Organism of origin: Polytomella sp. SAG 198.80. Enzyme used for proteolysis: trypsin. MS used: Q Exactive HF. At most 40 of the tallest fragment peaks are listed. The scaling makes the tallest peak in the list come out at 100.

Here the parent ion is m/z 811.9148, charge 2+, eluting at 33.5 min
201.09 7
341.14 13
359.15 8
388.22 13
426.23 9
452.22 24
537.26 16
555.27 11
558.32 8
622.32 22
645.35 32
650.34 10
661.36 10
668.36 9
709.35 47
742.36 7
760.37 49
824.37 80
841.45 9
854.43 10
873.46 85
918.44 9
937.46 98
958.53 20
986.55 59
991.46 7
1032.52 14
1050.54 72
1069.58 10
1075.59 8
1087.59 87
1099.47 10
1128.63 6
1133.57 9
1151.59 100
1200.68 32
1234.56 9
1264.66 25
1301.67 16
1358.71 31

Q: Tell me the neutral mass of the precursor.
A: By the relation M = (m/z − 1.00728) × 2, M is 1621.815 Da.

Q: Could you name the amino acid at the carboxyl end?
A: Lysine, i.e. K.

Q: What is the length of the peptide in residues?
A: 16 residues in total.

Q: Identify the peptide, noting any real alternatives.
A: AEGTLTLIDSGIGM[+15.9949]TK
Confidence: 0.99
Other possibilities: none found

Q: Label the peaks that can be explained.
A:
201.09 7 b2
341.14 13 b4-H2O
359.15 8 b4
388.22 13 y4-CH4SO
426.23 9 ?
452.22 24 y4
537.26 16 ?
555.27 11 b6-H2O
558.32 8 y6-CH4SO
622.32 22 y6
645.35 32 y7-CH4SO
650.34 10 ?
661.36 10 ?
668.36 9 b7-H2O
709.35 47 y7
742.36 7 ?
760.37 49 ?
824.37 80 y8
841.45 9 ?
854.43 10 ?
873.46 85 y9-CH4SO
918.44 9 ?
937.46 98 y9
958.53 20 ?
986.55 59 y10-CH4SO
991.46 7 ?
1032.52 14 ?
1050.54 72 y10
1069.58 10 ?
1075.59 8 ?
1087.59 87 y11-CH4SO
1099.47 10 ?
1128.63 6 ?
1133.57 9 ?
1151.59 100 y11
1200.68 32 y12-CH4SO
1234.56 9 ?
1264.66 25 y12
1301.67 16 ?
1358.71 31 ?

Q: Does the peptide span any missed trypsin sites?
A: It has none.

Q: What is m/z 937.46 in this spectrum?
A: That's y9 at m/z 937.46, in other words the last 9 residues (IDSGIGMTK), charge 1+.